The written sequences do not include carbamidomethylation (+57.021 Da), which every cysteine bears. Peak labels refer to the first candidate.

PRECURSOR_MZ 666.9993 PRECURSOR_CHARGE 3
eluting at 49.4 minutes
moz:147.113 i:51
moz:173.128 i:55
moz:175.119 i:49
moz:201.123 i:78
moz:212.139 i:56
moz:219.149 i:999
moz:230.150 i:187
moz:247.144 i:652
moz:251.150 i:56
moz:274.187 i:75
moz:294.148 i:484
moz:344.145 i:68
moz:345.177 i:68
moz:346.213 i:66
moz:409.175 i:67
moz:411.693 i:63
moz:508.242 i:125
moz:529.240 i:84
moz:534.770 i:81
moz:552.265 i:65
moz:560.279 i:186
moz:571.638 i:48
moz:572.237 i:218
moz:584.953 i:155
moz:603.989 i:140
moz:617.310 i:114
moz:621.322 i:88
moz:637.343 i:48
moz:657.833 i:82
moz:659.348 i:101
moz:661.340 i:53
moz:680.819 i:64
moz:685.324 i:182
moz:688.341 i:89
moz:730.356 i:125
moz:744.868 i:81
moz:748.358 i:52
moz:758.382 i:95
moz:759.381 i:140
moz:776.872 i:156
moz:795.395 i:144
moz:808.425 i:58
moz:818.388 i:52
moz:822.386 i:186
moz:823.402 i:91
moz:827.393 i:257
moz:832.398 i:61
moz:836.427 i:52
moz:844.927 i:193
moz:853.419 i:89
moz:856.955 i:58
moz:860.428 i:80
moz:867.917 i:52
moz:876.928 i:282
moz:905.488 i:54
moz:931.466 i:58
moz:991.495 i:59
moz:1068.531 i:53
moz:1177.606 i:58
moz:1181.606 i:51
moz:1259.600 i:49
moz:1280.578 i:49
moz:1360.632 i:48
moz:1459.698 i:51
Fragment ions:
| m/z | ion |
|---|---|
| 147.113 | y1+ |
| 294.148 | y2+ |
| 409.175 | y3+ |
| 572.237 | y4+ |
| 685.324 | y5+ |
| 822.386 | y6+ |
| 411.693 | y6++ |
| 1280.578 | y10+ |
| 748.358 | y12++ |
| 776.872 | y13++ |
| 827.393 | y14++ |
| 876.928 | y15++ |
| 584.953 | y15+++ |
| 247.144 | b2+ |
| 346.213 | b3+ |
| 1177.606 | b11+ |
| 657.833 | b12++ |
| 853.419 | b15++ |
| 230.150 | y2-CH4SO+ |
| 345.177 | y3-CH4SO+ |
| 508.242 | y4-CH4SO+ |
| 621.322 | y5-CH4SO+ |
| 758.382 | y6-CH4SO+ |
| 744.868 | y13-CH4SO++ |
| 795.395 | y14-CH4SO++ |
| 818.388 | y14-H2O++ |
| 844.927 | y15-CH4SO++ |
| 867.917 | y15-H2O++ |
| 219.149 | a2+ |
| 173.128 | int VT-CO |
| 201.123 | int VT |
| 251.150 | int IH |
| 529.240 | int HIYD |
Peptide call: FVVTGSKDETIHIYDM[+15.9949]K
Estimated probability: 0.99
Also possible: none close
Mods: oxidation on M16 | Molecular formula: C89H139N21O29S | Calculated mass: 1997.9768 Da | Share of listed intensity explained: 70% | Bond coverage: 11 of 16 | Taxon: Homo sapiens | Precursor neutral mass: 1997.976 Da | Order taken from the database: F1-V2, S6-K7, D8-I11

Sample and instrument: The biological source of the sample is Homo sapiens. Conditions of this sample: method: label-free. The proteins had been digested by trypsin. Acquired with HCD fragmentation.